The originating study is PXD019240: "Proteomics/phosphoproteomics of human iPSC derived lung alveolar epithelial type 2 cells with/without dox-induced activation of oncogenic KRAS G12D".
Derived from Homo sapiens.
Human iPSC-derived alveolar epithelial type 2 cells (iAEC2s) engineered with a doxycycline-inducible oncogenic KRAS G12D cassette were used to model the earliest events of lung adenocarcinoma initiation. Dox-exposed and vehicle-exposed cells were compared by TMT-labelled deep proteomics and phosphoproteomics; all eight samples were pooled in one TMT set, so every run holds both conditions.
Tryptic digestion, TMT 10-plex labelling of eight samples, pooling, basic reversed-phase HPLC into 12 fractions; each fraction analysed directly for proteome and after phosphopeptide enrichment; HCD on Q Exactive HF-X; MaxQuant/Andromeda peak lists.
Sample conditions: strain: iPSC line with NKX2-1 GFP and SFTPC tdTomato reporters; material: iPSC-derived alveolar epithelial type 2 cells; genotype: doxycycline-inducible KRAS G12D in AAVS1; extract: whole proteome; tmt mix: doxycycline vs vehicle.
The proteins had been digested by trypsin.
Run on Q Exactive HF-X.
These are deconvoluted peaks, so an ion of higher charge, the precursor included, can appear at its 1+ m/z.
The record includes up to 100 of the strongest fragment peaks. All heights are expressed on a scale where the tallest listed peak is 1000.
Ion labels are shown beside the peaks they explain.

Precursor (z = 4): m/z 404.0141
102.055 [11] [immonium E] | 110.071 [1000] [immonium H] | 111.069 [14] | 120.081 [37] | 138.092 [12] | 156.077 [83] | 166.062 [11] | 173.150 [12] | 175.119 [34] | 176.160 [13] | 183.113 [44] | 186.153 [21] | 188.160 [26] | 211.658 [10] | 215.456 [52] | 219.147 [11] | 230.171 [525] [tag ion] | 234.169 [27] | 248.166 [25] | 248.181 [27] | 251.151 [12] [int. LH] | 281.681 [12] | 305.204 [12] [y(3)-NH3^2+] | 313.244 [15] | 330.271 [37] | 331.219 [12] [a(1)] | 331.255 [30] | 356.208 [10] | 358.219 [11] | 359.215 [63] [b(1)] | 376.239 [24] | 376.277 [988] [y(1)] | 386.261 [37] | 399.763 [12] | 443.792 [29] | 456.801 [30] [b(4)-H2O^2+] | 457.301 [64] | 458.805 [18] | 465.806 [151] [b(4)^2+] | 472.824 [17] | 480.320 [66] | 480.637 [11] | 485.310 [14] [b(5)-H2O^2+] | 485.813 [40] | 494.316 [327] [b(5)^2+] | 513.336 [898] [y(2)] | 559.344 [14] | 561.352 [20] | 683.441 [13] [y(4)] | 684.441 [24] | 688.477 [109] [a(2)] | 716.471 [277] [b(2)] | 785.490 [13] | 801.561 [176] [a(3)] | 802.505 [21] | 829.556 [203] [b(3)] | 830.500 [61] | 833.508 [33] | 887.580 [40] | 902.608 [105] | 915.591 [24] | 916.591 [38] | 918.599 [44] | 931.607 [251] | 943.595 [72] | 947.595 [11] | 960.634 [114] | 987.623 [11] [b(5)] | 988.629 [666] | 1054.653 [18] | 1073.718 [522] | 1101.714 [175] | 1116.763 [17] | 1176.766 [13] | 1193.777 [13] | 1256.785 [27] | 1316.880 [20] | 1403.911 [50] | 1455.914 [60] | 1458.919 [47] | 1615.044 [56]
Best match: [TMT6plex]-EK[TMT6plex]LTGLHK[TMT6plex]
P(correct): 99%
Other possibilities: none found
Mods: a TMT 6/10/11-plex tag on the N-terminus, a TMT 6/10/11-plex tag on K2 and a TMT 6/10/11-plex tag on K8
Precursor mass error: -0.5 ppm
Cleavages seen: 7 of 7
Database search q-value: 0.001
Source protein: Spectrin beta chain, non-erythrocytic 1 (SPTBN1, Q01082)
Protein's organism: Homo sapiens
Order taken from the database: none